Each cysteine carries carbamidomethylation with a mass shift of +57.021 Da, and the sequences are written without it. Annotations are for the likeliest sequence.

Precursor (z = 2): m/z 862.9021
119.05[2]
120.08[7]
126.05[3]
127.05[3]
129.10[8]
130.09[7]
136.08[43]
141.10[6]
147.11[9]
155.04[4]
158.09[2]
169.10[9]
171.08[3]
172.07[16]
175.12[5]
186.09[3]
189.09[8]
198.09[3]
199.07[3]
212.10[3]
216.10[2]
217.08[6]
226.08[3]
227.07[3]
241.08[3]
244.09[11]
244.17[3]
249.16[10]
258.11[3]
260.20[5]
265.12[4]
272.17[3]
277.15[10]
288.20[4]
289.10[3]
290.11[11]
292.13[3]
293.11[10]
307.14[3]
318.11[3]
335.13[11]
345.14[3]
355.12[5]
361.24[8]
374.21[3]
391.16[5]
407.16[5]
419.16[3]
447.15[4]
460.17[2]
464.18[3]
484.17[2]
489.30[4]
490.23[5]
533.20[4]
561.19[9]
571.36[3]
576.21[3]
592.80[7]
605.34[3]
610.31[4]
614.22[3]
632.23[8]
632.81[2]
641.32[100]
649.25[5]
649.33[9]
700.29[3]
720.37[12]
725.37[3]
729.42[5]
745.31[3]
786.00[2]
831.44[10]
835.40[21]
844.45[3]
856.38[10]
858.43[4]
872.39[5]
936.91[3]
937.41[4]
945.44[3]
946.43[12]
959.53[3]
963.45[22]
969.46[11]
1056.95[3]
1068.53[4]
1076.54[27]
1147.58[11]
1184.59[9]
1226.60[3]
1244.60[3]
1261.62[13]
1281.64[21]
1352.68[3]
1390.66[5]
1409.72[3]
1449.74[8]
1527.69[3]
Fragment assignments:
129.10 y1-H2O
130.09 y1-NH3
136.08 immonium Y
147.11 y1
155.04 b2-NH3
172.07 b2
260.20 y2
307.14 a3
318.11 b3-NH3
335.13 b3
361.24 y3
407.16 NYE internal
447.15 b4-NH3
464.18 b4
489.30 y4
561.19 b5-NH3
632.23 b6-NH3
649.25 b6
649.33 y5
720.37 y6
745.31 b7-NH3
835.40 y7
872.39 b8-H2O
945.44 y8-H2O
946.43 y8-NH3
963.45 y8
1076.54 y9
1147.58 y10
1244.60 y11-NH3
1261.62 y11
1390.66 y12
First choice: GNYENALQDACQTIK (confidence 0.99)
Modified residues: only the fixed ones | Formula: C71H113N21O27S | Mass error: +3.5 ppm | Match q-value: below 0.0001 | Protein match: Stress-induced-phosphoprotein 1 (STIP1, A0A671U2K8) | Position in protein: 80-94 | Precursor neutral mass: 1723.790 Da | Order taken from the database: G1-N2
Probable co-eluting peptide: IYPAPPNEDASPVSLR [z=2] - y1 175.12, b2 277.15, y2 288.20, b3 374.21, y5 571.36, y7 729.42, y8 844.45, y11 1184.59, y12 1281.64, y13 1352.68

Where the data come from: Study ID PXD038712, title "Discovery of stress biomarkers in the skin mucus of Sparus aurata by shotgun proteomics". The sample is from Sparus aurata. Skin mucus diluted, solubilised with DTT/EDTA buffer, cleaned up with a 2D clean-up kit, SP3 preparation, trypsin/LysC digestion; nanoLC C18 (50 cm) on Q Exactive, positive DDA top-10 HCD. Sample conditions: material: skin mucus; treatment: hypoxia. The digestion used trypsin. The instrument was Q Exactive.